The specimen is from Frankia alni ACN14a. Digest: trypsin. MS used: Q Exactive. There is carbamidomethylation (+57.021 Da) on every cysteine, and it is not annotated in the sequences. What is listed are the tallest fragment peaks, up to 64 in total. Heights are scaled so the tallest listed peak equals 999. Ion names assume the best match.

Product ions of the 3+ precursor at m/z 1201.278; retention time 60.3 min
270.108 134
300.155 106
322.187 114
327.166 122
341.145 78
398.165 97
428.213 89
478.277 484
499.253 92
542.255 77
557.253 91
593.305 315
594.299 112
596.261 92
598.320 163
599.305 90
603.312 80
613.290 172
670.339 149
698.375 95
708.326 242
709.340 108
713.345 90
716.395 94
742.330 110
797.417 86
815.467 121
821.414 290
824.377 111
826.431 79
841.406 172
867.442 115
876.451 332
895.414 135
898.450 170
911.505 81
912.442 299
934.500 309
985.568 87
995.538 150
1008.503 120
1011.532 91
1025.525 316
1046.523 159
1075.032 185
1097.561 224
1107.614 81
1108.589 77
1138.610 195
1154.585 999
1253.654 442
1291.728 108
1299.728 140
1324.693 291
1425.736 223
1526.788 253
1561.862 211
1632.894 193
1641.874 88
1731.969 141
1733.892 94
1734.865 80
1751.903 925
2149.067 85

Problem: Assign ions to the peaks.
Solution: 322.19 (y2), 478.28 (y4), 593.31 (y5), 708.33 (y6), 821.41 (y7), 934.50 (y8), 1097.56 (y9), 1154.59 (y10), 1253.65 (y11), 1324.69 (y12), 1425.74 (y13), 1526.79 (y14), 1751.90 (y16), 876.45 (y16^2), 1046.52 (y20^2), 2149.07 (y21), 1075.03 (y21^2), 300.16 (b3), 428.21 (b4), 542.26 (b5), 613.29 (b6), 742.33 (b7), 841.41 (b8), 912.44 (b9), 1025.53 (b10), 1138.61 (b11), 1733.89 (y16-H2O), 1734.87 (y16-NH3), 867.44 (y16-H2O^2), 596.26 (b6-NH3), 824.38 (b8-NH3), 895.41 (b9-NH3), 1008.50 (b10-NH3), 270.11 (GPD internal), 327.17 (PQT internal), 341.15 (PDGA internal), 499.25 (PQTTA internal), 598.32 (PQTTAV internal)

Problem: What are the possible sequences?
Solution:
- DLAQNAEVAILTTLGPDGAPQTTAVGYLLDDGVFR (90%)

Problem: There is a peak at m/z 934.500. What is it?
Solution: You are looking at y8 at m/z 934.500, which corresponds to the last 8 residues (LLDDGVFR), charge 1+.